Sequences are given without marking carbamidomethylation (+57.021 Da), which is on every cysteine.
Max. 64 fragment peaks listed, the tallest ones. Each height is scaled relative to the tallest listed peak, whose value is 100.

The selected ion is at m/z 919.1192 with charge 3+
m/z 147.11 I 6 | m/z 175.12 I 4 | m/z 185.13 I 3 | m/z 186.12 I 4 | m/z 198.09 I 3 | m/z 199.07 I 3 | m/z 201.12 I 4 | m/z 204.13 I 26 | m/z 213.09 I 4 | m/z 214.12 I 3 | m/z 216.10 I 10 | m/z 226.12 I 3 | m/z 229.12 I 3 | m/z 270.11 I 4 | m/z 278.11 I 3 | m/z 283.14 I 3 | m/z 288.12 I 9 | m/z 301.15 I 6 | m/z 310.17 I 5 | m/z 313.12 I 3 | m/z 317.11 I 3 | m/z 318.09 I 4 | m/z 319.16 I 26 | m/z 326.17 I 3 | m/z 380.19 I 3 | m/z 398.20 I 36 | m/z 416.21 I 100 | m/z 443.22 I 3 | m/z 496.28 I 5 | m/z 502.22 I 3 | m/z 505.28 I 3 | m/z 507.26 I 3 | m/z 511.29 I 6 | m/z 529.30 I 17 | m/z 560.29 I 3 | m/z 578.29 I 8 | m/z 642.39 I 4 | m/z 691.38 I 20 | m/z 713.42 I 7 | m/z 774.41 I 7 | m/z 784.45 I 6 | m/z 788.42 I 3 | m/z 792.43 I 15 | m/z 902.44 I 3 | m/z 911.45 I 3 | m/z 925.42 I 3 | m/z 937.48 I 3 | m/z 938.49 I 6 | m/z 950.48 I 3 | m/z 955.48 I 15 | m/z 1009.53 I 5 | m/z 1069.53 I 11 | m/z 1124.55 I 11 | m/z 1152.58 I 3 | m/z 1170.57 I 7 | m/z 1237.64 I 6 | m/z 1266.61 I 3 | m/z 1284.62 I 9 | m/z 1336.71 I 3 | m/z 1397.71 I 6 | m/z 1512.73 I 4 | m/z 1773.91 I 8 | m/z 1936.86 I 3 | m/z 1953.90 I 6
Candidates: {"KGSFSALTYNTNIDEDNTAALLPN(+0.98)GK": "99%"}
Chemical formula: C119H187N31O44 | Calculated mass: 2754.3348 Da | Precursor error: +0.3 ppm | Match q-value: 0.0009 | Protein match: Ribonuclease P 40 subunit (Rpp40, G3GZ25) | Precursor neutral mass: 2754.336 Da | Residues the ladder does not order: K1-G2, S3-S5, E15-T18
Assigned peaks: y1 (147.11), y2 (204.13), y3 (319.16), y4 (416.21), y5 (529.30), y6 (642.39), y7 (713.42), y8 (784.45), b2 (186.12), b5 (507.26), b6 (578.29), b7 (691.38), b8 (792.43), b9 (955.48), b10 (1069.53), b11 (1170.57), b12 (1284.62), b13 (1397.71), b14 (1512.73), y3-H2O (301.15), y4-H2O (398.20), b6-H2O (560.29), b8-H2O (774.41), b9-H2O (937.48), b11-H2O (1152.58), b12-H2O (1266.61), b18-H2O (1953.90), int AL (185.13), int NT-H2O (198.09), int ID-CO (201.12), int PN(+0.98) (213.09), int NT (216.10), int ID (229.12), int PN(+0.98)G (270.11), int YN (278.11), int LPN(+0.98) (326.17), int NTNI (443.22)

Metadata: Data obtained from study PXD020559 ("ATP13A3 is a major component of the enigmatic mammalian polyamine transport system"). The sample originates from Cricetulus griseus. The sample: strain: CHO cells; material: cells; extract: membrane fraction. Cleavage enzyme: trypsin. MS instrument: Q Exactive HF. These are deconvoluted peaks, so an ion of higher charge, the precursor included, can appear at its 1+ m/z.